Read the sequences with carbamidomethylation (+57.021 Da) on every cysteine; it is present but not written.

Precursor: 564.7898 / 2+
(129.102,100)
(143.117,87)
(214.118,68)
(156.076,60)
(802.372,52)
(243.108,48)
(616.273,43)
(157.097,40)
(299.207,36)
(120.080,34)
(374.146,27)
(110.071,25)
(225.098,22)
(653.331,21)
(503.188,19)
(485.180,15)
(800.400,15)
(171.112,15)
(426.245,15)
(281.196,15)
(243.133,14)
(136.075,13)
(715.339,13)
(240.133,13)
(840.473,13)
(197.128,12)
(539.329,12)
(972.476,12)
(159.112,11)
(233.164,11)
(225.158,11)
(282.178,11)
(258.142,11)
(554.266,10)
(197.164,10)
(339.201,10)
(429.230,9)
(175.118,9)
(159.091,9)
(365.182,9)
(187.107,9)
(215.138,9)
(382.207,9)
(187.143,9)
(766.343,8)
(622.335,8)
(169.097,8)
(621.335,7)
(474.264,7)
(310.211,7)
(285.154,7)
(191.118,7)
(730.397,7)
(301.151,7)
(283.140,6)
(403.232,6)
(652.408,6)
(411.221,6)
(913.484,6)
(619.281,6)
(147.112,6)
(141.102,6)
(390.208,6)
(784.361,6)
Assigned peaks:
* 156.076 = y1
* 243.108 = y2
* 374.146 = y3
* 503.188 = y4
* 616.273 = y5
* 715.339 = y6
* 802.372 = y7
* 972.476 = y9
* 157.097 = b2
* 214.118 = b3
* 225.098 = y2-H2O
* 485.180 = y4-H2O
* 784.361 = y7-H2O
* 129.102 = a2
* 143.117 = int(GI-CO)
* 159.112 = int(SV-CO)
* 169.097 = int(SV-H2O)
* 171.112 = int(GI)
* 187.107 = int(SV)
* 215.138 = int(LE-CO)
* 240.133 = int(GIS-H2O)
* 243.133 = int(LE)
* 258.142 = int(GIS)
* 429.230 = int(SVLE)
* 110.071 = Imm-H
Proposed peptide: GVGISVLEMSH
ID confidence: 0.99
Other contenders: none close
Calculated mass: 1127.5645 Da; Intensity explained: 64%; Precursor neutral mass: 1127.565 Da; Residues whose order the peaks leave open: G1-V2

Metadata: Sample from Homo sapiens. For these spectra the fragmentation method was HCD.